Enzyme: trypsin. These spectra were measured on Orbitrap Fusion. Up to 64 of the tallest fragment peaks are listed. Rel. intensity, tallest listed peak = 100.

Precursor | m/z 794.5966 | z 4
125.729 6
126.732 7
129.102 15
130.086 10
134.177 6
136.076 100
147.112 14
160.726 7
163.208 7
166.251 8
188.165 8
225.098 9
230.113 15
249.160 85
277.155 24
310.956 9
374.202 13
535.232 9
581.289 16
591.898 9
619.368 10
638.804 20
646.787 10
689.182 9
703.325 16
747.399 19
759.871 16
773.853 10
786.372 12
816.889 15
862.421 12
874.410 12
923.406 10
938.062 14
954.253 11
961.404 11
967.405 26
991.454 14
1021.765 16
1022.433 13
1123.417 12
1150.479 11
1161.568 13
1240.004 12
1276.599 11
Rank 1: LYAQSHGYDDYDDNLEDGEIDERDSLK - 0.90
Modified residues: none | Elemental formula: C134H195N35O55 | Monoisotopic mass: 3174.3538 Da | Cleavages seen: 11 of 26 | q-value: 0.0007 | Observed mass: 3174.357 Da | Residues the ladder does not order: L1-Y2, A3-D10, Y11-D12, G18-I20, E22-L26
Annotation: 129.102 [y1-H2O], 130.086 [y1-NH3], 136.076 [imm. Y], 147.112 [y1], 225.098 [SH internal], 249.160 [a2], 277.155 [b2], 374.202 [y6++], 581.289 [y10++], 638.804 [y11++], 703.325 [y12++], 747.399 [y6], 759.871 [y13++], 816.889 [y14++], 862.421 [y7], 874.410 [y15++], 923.406 [y16-NH3++], 1150.479 [b10], 1161.568 [y10], 1276.599 [y11]